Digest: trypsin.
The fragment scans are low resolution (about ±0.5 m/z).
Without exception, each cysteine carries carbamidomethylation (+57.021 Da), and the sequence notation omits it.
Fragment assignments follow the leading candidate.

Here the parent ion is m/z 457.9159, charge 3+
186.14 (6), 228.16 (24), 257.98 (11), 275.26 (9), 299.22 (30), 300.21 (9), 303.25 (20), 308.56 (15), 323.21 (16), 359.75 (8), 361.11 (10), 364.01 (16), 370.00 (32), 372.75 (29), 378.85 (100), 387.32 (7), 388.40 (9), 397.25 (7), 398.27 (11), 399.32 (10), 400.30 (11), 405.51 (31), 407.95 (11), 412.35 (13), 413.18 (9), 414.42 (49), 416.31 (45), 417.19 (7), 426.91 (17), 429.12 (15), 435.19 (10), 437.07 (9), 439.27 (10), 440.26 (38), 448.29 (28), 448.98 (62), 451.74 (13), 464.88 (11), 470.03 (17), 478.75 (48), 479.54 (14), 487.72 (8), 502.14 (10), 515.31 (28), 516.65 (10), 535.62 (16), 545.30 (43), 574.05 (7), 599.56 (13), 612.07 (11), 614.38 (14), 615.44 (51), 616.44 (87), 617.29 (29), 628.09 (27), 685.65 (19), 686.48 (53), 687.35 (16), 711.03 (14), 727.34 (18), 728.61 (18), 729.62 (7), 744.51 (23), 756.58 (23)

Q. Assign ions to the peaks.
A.
y2 303.25
y3 416.31
y4 545.30
y5 616.44
y6 744.51
y6++ 372.75
b3 387.32
b4 515.31
b6++ 378.85
b7++ 414.42
b8++ 478.75
b9++ 535.62
b10++ 599.56
y3-H2O 398.27
y3 13C 417.19
y5 13C 617.29

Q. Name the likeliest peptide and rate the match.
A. TREQLQAEIQR
Certainty: 99%